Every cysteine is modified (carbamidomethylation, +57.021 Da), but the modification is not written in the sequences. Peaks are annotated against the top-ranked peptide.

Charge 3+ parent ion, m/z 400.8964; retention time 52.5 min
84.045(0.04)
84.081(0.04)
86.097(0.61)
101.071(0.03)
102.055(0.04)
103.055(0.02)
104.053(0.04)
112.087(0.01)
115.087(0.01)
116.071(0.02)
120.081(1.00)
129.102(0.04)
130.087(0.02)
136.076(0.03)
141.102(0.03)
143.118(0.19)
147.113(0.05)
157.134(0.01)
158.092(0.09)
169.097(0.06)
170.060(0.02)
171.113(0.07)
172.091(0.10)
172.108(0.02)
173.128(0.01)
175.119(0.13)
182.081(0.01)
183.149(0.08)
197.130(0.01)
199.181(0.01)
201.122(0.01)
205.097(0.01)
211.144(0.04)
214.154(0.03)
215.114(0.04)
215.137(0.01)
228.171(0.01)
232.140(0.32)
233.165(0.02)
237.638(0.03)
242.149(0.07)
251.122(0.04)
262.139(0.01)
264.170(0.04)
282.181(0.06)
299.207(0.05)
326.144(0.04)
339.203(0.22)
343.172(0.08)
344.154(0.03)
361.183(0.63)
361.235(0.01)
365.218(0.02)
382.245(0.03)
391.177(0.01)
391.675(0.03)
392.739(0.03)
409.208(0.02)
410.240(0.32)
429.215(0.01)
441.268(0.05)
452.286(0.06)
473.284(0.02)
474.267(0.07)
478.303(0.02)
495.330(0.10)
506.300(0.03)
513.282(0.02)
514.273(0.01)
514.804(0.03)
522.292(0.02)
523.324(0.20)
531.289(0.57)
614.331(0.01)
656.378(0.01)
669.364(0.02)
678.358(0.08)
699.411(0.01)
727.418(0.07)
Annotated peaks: 175.119 = y1 +R | 232.140 = y2 +G | 361.183 = y3 +E | 474.267 = y4 +I | 237.638 = y4^2+ | 531.289 = y5 +G | 678.358 = y6 +F | 169.097 = b2 +AP | 282.181 = b3 +I | 410.240 = b4 +Q | 523.324 = b5 +I | 727.418 = b7 +FG | 158.092 = y1-NH3 | 215.114 = y2-NH3 | 343.172 = y3-H2O | 344.154 = y3-NH3 | 172.091 = y3-H2O^2+ | 513.282 = y5-H2O | 264.170 = b3-H2O | 506.300 = b5-NH3 | 141.102 = a2 | 382.245 = a4 | 495.330 = a5 | 143.118 = internal GI-CO | 171.113 = internal GI | 183.149 = internal PI-CO | 205.097 = internal FG | 211.144 = internal PI | 214.154 = internal IQ-CO | 242.149 = internal IQ | 339.203 = internal PIQ | 452.286 = internal PIQI | 656.378 = internal PIQIFG | 84.045 = imm(E-H2O) | 86.097 = imm(L/I) | 101.071 = imm(Q) | 102.055 = imm(E) | 112.087 = imm(R-NH3) | 120.081 = imm(F)
Best hit: APIQIFGIEGR
How sure: very strong, 99%
Modified residues: none
Elemental formula: C55H89N15O15
Theoretical neutral mass: 1199.6663 Da
Taxon: Psylliodes chrysocephalus
Observed mass: 1199.667 Da

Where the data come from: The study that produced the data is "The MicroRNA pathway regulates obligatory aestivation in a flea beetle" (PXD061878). The sample is from Psylliodes chrysocephalus. enzyme=trypsin. The spectra come from Q Exactive, and fragmentation was by HCD.